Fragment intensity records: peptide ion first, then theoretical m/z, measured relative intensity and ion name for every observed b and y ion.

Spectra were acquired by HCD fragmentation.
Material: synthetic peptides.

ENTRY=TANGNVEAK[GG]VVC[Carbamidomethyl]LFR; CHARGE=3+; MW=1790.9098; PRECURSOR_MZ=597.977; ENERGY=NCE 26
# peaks
	173.092 [340] [b2+]
	175.119 [50] [y1+]
	287.135 [30] [b3+]
	298.155 [30] [y4++]
	322.187 [60] [y2+]
	344.156 [20] [b4+]
	347.689 [60] [y5++]
	397.223 [20] [y6++]
	435.271 [90] [y3+]
	500.246 [30] [b9++]
	518.292 [90] [y7++]
	549.781 [20] [b10++]
	553.811 [100] [y8++]
	557.268 [70] [b6+]
	595.302 [410] [y4+]
	599.315 [20] [b11++]
	618.332 [70] [y9++]
	667.866 [90] [y10++]
	686.310 [40] [b7+]
	694.370 [460] [y5+]
	724.888 [50] [y11++]
	753.398 [280] [y12++]
	757.348 [40] [b8+]
	793.439 [290] [y6+]
	810.420 [1000] [y13++]
	845.938 [110] [y14++]
	999.485 [40] [b9+]
	1035.577 [60] [y7+]
	1098.554 [40] [b10+]
	1106.614 [70] [y8+]
	1235.656 [80] [y9+]

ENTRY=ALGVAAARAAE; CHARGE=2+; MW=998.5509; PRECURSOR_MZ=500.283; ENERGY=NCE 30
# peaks
	148.060 [70] [y1+]
	185.128 [260] [b2+]
	219.098 [20] [y2+]
	242.150 [350] [b3+]
	330.177 [20] [y7++]
	341.218 [90] [b4+]
	379.711 [10] [y8++]
	412.255 [40] [b5+]
	446.236 [30] [y4+]
	517.273 [140] [y5+]
	588.310 [320] [y6+]
	659.347 [1000] [y7+]
	710.431 [20] [b8+]
	758.416 [80] [y8+]
	781.468 [20] [b9+]
	815.437 [690] [y9+]
	852.505 [20] [b10+]

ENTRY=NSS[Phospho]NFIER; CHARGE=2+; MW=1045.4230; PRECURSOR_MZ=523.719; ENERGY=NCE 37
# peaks
	175.119 [890] [y1+]
	202.082 [160] [b2+]
	304.162 [1000] [y2+]
	417.246 [910] [y3+]
	483.124 [20] [b4+]
	564.314 [750] [y4+]
	678.357 [840] [y5+]

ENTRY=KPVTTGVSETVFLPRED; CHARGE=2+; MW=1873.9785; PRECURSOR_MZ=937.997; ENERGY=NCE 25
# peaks
	325.223 [333] [b3+]
	516.241 [1000] [y4+]
	629.325 [333] [y5+]
	683.409 [667] [b7+]
	871.478 [667] [b16++]
	873.949 [667] [y16++]
	1192.584 [667] [y10+]
	1348.674 [667] [y12+]
	1359.752 [667] [b13+]
	1550.770 [333] [y14+]

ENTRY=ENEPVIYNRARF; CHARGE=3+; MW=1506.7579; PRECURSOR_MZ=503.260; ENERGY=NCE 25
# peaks
	244.093 [50] [b2+]
	332.188 [20] [y5++]
	373.135 [30] [b3+]
	413.720 [210] [y6++]
	470.262 [270] [y7++]
	519.796 [230] [y8++]
	568.322 [1000] [y9++]
	632.844 [210] [y10++]
	689.865 [50] [y11++]

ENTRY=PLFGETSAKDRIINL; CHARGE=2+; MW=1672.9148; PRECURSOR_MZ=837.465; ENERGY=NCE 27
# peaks
	211.144 [500] [b2+]
	246.145 [62] [y2+]
	358.213 [188] [b3+]
	544.277 [188] [b5+]
	628.414 [188] [y5+]
	645.324 [125] [b6+]
	658.354 [250] [b12++]
	658.862 [188] [y12++]
	714.896 [562] [b13++]
	732.396 [1000] [y13++]
	743.441 [188] [y6+]
	771.917 [312] [b14++]
	788.938 [250] [y14++]
	871.536 [188] [y7+]
	942.573 [125] [y8+]
	1029.605 [250] [y9+]
	1046.515 [62] [b10+]
	1130.653 [312] [y10+]
	1259.695 [62] [y11+]
	1316.717 [375] [y12+]
	1463.785 [312] [y13+]

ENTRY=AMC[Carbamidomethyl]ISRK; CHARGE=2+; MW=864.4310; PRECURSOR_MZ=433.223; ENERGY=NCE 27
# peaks
	147.113 [60] [y1+]
	203.085 [140] [b2+]
	303.214 [20] [y2+]
	332.184 [450] [y5++]
	363.116 [120] [b3+]
	390.246 [220] [y3+]
	397.704 [300] [y6++]
	503.330 [340] [y4+]
	663.361 [1000] [y5+]
	719.333 [20] [b6+]
	794.401 [40] [y6+]

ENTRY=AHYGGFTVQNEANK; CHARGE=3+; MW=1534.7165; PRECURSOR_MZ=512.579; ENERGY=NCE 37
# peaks
	147.113 [190] [y1+]
	209.103 [1000] [b2+]
	261.156 [510] [y2+]
	332.193 [420] [y3+]
	352.172 [20] [y6++]
	367.666 [50] [b7++]
	372.167 [570] [b3+]
	429.188 [140] [b4+]
	461.235 [220] [y4+]
	486.210 [440] [b5+]
	575.278 [590] [y5+]
	633.278 [620] [b6+]
	703.337 [490] [y6+]
	734.326 [400] [b7+]
	802.405 [130] [y7+]
	833.394 [50] [b8+]
	903.453 [20] [y8+]
	961.453 [20] [b9+]

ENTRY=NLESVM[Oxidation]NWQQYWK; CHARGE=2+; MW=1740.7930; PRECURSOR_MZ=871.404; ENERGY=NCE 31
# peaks
	147.113 [320] [y1+]
	228.134 [1000] [b2+]
	333.192 [590] [y2+]
	357.177 [520] [b3+]
	444.209 [110] [b4+]
	496.255 [430] [y3+]
	543.277 [30] [b5+]
	600.269 [20] [y8++]
	624.314 [350] [y4+]
	690.313 [30] [b6+]
	752.373 [280] [y5+]
	804.356 [30] [b7+]
	938.452 [260] [y6+]
	990.435 [50] [b8+]
	1052.495 [330] [y7+]
	1118.494 [70] [b9+]
	1199.530 [320] [y8+]
	1298.599 [90] [y9+]
	1385.631 [250] [y10+]
	1514.673 [140] [y11+]

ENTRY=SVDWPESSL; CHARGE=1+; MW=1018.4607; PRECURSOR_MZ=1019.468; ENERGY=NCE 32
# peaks
	132.102 [10] [y1+]
	187.108 [70] [b2+]
	219.134 [40] [y2+]
	302.135 [250] [b3+]
	306.166 [80] [y3+]
	435.209 [30] [y4+]
	488.214 [60] [b4+]
	532.261 [1000] [y5+]
	585.267 [30] [b5+]
	718.341 [90] [y6+]

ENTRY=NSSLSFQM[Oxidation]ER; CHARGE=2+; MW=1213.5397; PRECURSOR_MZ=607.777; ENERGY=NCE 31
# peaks
	175.119 [110] [y1+]
	202.082 [330] [b2+]
	289.114 [240] [b3+]
	304.162 [50] [y2+]
	363.666 [30] [y5++]
	402.198 [20] [b4+]
	451.197 [110] [y3+]
	463.724 [40] [y7++]
	489.230 [20] [b5+]
	579.255 [240] [y4+]
	726.324 [360] [y5+]
	813.356 [1000] [y6+]
	926.440 [520] [y7+]
	1013.472 [210] [y8+]
	1100.504 [20] [y9+]

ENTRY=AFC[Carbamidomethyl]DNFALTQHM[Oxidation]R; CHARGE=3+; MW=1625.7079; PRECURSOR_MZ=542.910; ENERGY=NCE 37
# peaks
	175.119 [449] [y1+]
	219.113 [531] [b2+]
	230.110 [102] [y3++]
	322.154 [367] [y2+]
	344.663 [143] [y5++]
	379.143 [61] [b3+]
	401.205 [184] [y6++]
	436.724 [163] [y7++]
	459.213 [490] [y3+]
	494.170 [41] [b4+]
	510.258 [122] [y8++]
	567.280 [102] [y9++]
	587.272 [428] [y4+]
	608.213 [224] [b5+]
	624.793 [143] [y10++]
	688.320 [1000] [y5+]
	704.808 [143] [y11++]
	755.282 [41] [b6+]
	801.404 [837] [y6+]
	872.441 [694] [y7+]
	1019.509 [143] [y8+]